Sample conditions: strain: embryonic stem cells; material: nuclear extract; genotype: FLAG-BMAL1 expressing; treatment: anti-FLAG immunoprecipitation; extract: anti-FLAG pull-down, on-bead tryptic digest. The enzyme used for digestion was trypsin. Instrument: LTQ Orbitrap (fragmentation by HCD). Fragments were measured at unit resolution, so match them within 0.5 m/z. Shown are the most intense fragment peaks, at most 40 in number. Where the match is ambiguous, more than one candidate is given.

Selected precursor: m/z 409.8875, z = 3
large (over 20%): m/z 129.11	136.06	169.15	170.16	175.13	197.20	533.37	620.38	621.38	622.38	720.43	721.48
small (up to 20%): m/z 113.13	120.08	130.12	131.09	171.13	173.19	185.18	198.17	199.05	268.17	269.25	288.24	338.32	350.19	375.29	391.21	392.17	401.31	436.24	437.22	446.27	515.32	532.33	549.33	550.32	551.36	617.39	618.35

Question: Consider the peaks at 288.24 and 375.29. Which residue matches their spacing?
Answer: The gap is 87.05, which matches serine (S), residue mass 87.03.

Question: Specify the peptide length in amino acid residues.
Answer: It contains 10 residues.

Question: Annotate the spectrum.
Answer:
- 175.13: y1
- 288.24: y2
- 375.29: y3
- 446.27: y4
- 533.37: y5
- 550.32: y9²⁺
- 129.11: b2²⁺
- 532.33: b4
- 392.17: b6²⁺
- 120.08: imm F
- 136.06: imm Y

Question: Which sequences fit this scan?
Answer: KQFQYSASLR - secure, 99%

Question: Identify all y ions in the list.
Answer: y1, y2, y3, y4, y5 and y9.

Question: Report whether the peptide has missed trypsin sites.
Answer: 1 skipped, after K1.

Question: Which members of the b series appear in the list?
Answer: b2, b4 and b6.

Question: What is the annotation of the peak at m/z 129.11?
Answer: m/z 129.11 is assigned as b2²⁺, that is, the first 2 residues (KQ), charge 2+.